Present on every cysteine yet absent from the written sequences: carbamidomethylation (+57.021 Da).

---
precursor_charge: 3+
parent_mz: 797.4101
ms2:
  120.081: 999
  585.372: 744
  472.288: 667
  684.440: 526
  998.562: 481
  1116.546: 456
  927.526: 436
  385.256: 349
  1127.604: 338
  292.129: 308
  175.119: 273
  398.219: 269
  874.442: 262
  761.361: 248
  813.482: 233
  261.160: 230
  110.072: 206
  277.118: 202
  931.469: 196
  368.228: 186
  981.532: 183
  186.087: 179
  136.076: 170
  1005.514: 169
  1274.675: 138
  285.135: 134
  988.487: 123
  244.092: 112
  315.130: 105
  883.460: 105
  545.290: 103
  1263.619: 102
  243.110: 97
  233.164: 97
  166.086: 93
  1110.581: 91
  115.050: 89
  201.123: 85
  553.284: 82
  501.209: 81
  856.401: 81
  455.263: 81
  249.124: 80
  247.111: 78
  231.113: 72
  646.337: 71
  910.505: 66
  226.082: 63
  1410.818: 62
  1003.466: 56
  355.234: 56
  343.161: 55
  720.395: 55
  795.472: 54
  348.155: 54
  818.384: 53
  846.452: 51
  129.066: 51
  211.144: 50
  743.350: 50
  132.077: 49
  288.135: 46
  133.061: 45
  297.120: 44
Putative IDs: {"LFHFTDLGGQFEANEVLSPLR": "very strong"}
Calculated monoisotopic mass: 2389.2066 Da; Precursor error: +0.8 ppm; Residues whose order the peaks leave open: L1-F2, P19-L20
Peak labels: 110.072 [immonium H], 115.050 [GG internal], 120.081 [immonium F], 175.119 [y1], 186.087 [GQ internal], 201.123 [LS internal], 211.144 [PL internal], 226.082 [NE-18 internal], 231.113 [FT-18 internal], 233.164 [a2], 243.110 [GGQ internal], 244.092 [NE internal], 249.124 [FT internal], 261.160 [b2], 277.118 [FE internal], 285.135 [FH internal], 297.120 [EAN-18 internal], 315.130 [EAN internal], 343.161 [NEV internal], 348.155 [FEA internal], 368.228 [y3-17], 385.256 [y3], 398.219 [b3], 455.263 [y4-17], 472.288 [y4], 501.209 [HFTD internal], 545.290 [b4], 585.372 [y5], 646.337 [b5], 684.440 [y6], 743.350 [b6-18], 761.361 [b6], 795.472 [y7-18], 813.482 [y7], 846.452 [a7], 874.442 [b7], 910.505 [y8-17], 927.526 [y8], 931.469 [b8], 981.532 [y9-17], 988.487 [b9], 998.562 [y9], 1110.581 [y10-17], 1116.546 [b10], 1127.604 [y10], 1263.619 [b11], 1274.675 [y11]

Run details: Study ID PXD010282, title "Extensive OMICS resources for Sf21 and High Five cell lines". Organisms in this study: Spodoptera frugiperda and Trichoplusia ni. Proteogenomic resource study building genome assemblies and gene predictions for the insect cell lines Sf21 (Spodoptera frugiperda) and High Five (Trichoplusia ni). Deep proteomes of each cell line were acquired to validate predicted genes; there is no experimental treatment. The sample: strain: Sf21; material: cells; extract: tryptic peptides, high pH reversed-phase prefractionated; method: MaxQuant Andromeda peak list, HCD FTMS. Protease used: trypsin. Processing: isotope clusters collapsed and converted to charge 1; other peaks left as measured.